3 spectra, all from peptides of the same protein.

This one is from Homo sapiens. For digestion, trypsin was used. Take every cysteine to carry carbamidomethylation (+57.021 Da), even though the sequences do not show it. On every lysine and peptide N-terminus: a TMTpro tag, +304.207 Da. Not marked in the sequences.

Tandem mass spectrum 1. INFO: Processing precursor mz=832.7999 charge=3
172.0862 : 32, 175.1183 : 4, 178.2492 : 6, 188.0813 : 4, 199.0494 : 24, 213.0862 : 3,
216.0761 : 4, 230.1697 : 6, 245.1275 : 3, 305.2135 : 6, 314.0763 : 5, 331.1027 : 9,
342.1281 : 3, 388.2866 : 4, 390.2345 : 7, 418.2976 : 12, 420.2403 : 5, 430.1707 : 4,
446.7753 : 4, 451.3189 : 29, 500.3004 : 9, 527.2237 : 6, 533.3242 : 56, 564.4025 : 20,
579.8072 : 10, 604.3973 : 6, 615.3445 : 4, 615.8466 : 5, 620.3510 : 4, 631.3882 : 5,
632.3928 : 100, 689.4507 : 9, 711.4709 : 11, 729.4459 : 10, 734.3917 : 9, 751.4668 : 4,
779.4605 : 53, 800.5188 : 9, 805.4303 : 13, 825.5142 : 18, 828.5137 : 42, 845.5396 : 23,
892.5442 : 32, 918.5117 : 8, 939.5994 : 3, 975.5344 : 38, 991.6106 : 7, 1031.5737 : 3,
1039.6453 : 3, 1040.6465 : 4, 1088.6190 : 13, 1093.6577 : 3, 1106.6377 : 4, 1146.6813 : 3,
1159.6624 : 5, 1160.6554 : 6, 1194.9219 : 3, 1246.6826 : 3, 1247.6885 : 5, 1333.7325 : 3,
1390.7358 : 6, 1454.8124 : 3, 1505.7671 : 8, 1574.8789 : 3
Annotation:
m/z 175.1183: y1
m/z 305.2135: tag ion
m/z 420.2403: b1
m/z 533.3242: b2
m/z 604.3973: a3
m/z 620.3510: y5
m/z 632.3928: b3
m/z 734.3917: y6
m/z 751.4668: a4
m/z 779.4605: b4
m/z 805.4303: y7
m/z 892.5442: b5
m/z 918.5117: y8
m/z 975.5344: y9
m/z 991.6106: b6
m/z 1088.6190: y10
m/z 1106.6377: b7
m/z 1159.6624: y11
m/z 1246.6826: y12
m/z 1390.7358: y14
m/z 1505.7671: y15
Matches:
1. DIVFLVDGSSALGLANFNAIR | 99%

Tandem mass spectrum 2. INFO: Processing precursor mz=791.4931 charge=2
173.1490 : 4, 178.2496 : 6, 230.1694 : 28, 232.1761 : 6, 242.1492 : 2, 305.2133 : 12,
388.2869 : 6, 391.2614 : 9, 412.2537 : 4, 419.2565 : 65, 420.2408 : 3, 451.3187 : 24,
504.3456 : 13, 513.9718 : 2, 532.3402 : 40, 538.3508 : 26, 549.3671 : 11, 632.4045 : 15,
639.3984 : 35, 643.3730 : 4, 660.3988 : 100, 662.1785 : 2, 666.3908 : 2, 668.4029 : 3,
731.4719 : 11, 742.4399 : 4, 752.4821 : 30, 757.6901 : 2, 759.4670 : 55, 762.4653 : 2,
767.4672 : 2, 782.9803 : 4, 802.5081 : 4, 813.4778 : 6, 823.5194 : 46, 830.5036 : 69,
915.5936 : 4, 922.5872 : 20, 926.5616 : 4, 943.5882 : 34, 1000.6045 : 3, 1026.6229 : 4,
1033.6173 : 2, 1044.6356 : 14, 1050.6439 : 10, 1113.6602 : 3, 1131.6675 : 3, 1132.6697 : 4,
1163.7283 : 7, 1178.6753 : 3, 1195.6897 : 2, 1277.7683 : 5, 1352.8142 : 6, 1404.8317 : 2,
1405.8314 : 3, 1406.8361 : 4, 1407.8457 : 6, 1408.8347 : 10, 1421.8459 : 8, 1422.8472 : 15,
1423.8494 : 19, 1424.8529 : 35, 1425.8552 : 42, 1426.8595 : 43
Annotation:
m/z 242.1492: int(LQ)
m/z 305.2133: tag ion
m/z 391.2614: a1
m/z 412.2537: int(LQVA)
m/z 419.2565: b1
m/z 451.3187: y1
m/z 504.3456: a2
m/z 532.3402: b2
m/z 538.3508: y2
m/z 632.4045: a3
m/z 639.3984: y3
m/z 643.3730: b3-NH3
m/z 660.3988: b3
m/z 731.4719: a4
m/z 742.4399: b4-NH3
m/z 752.4821: y4
m/z 759.4670: b4
m/z 782.9803: prec-NH3++
m/z 802.5081: a5
m/z 813.4778: b5-NH3
m/z 823.5194: y5
m/z 830.5036: b5
m/z 915.5936: a6
m/z 922.5872: y6
m/z 926.5616: b6-NH3
m/z 943.5882: b6
m/z 1026.6229: b7-H2O
m/z 1033.6173: y7-NH3
m/z 1044.6356: b7
m/z 1050.6439: y7
m/z 1113.6602: b8-H2O
m/z 1131.6675: b8
m/z 1132.6697: b8 M+1
m/z 1163.7283: y8
Matches:
1. NLQVALTSK | 99%

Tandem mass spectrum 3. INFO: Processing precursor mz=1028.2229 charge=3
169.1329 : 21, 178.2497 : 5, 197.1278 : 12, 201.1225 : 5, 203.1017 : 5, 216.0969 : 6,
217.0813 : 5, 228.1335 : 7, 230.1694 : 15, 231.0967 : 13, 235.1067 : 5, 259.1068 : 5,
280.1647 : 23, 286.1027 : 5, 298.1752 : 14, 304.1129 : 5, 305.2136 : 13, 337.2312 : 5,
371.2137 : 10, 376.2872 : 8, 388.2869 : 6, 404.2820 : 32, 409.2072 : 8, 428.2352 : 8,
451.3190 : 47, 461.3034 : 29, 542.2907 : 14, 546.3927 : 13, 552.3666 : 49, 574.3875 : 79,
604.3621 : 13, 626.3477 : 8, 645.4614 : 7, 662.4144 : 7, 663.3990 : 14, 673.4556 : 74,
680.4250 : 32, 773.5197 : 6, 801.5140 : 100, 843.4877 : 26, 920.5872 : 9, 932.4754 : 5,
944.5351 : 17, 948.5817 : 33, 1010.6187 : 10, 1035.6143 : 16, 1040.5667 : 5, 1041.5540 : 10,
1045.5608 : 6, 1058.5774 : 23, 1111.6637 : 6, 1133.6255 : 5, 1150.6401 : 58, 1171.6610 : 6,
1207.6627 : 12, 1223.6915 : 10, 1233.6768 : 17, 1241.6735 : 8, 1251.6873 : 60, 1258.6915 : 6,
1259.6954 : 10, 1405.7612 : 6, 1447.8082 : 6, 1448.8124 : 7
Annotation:
m/z 169.1329: int(PV-CO)
m/z 197.1278: int(PV)
m/z 201.1225: int(VT)
m/z 203.1017: int(TE-CO)
m/z 216.0969: int(NT)
m/z 217.0813: int(DT)
m/z 228.1335: int(VQ)
m/z 231.0967: int(TE)
m/z 235.1067: int(FS)
m/z 280.1647: int(TPV-H2O)
m/z 286.1027: int(SDT-H2O)
m/z 298.1752: int(TPV)
m/z 304.1129: int(SDT)
m/z 305.2136: tag ion
m/z 376.2872: a1
m/z 404.2820: b1
m/z 451.3190: y1
m/z 461.3034: b2
m/z 546.3927: a3
m/z 552.3666: y2
m/z 574.3875: b3
m/z 645.4614: a4
m/z 662.4144: y3-H2O
m/z 663.3990: y3-NH3
m/z 673.4556: b4
m/z 680.4250: y3
m/z 773.5197: a5
m/z 801.5140: b5
m/z 843.4877: y4
m/z 920.5872: a6
m/z 944.5351: y5
m/z 948.5817: b6
m/z 1035.6143: b7
m/z 1040.5667: y6-H2O
m/z 1041.5540: y6-NH3
m/z 1058.5774: y6
m/z 1150.6401: b8
m/z 1171.6610: y7
m/z 1223.6915: a9
m/z 1233.6768: b9-H2O
m/z 1241.6735: y8-NH3
m/z 1251.6873: b9
m/z 1258.6915: y8
m/z 1405.7612: y9
m/z 1447.8082: b11
m/z 1448.8124: b11 M+1
Matches:
1. VGLVQFSDTPVTEFSLNTYQTK | 99%

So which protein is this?
Collagen alpha-3(VI) chain (COL6A3, P12111).